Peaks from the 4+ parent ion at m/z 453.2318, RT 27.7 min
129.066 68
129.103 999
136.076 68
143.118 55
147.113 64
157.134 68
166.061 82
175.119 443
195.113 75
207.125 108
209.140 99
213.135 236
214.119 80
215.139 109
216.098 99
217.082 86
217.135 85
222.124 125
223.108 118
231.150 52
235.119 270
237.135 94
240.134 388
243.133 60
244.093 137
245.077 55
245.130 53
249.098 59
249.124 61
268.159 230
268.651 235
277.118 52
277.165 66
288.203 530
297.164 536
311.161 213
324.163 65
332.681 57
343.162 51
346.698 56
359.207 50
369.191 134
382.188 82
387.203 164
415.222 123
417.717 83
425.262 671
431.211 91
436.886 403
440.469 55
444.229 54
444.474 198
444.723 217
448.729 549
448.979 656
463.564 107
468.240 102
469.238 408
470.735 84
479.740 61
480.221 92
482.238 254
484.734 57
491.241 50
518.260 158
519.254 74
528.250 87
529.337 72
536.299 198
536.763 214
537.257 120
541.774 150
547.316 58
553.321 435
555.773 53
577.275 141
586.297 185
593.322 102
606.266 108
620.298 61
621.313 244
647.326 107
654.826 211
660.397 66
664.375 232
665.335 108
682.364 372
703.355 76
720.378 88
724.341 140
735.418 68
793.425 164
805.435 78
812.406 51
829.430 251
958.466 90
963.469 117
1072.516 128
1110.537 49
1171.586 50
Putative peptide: EKFPHVNEFEQHLR
Reliability: 99%
Explained intensity: 66%
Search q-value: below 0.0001
Neutral mass: 1808.898 Da
Residues whose order the peaks leave open: E1-K2
Annotation: 175.119: y1, 207.125: internal PH-CO, 209.140: internal HV-CO, 213.135: y3^2, 214.119: internal VN, 216.098: internal NE-CO, 217.135: internal FP-CO, 235.119: internal PH, 237.135: internal HV, 240.134: b2-H2O, 244.093: internal NE, 245.130: internal FP, 249.124: internal EF-CO, 268.651: y4-NH3^2, 277.118: internal EF, 277.165: y4^2, 288.203: y2, 311.161: b5-H2O^2, 332.681: y5-H2O^2, 343.162: internal VNE, 382.188: internal FPH, 387.203: b3-H2O, 415.222: y6^2, 417.717: b7-H2O^2, 425.262: y3, 436.886: y10^3, 448.729: prec-H2O^4, 448.979: prec-NH3^4, 469.238: y11^3, 470.735: y7-H2O^2, 479.740: y7^2, 480.221: internal HVNE, 482.238: b8-H2O^2, 491.241: b8^2, 518.260: y12^3, 528.250: y8-NH3^2, 536.299: y4-NH3, 536.763: y8^2, 537.257: y8^2 isotope, 553.321: y4, 555.773: b9-H2O^2, 577.275: internal PHVNE, 586.297: y9^2, 620.298: b10-H2O^2, 621.313: b5-H2O, 654.826: y10^2, 665.335: y5-NH3, 682.364: y5, 703.355: y11^2, 720.378: b6-H2O, 724.341: internal PHVNEF, 812.406: y6-NH3, 829.430: y6, 958.466: y7, 963.469: b8-H2O, 1072.516: y8, 1110.537: b9-H2O, 1171.586: y9

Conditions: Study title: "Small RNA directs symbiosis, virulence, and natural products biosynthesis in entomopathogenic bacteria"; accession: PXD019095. The sample was obtained from Photorhabdus laumondii. Protease for the digest: trypsin. The instrument used was Q Exactive.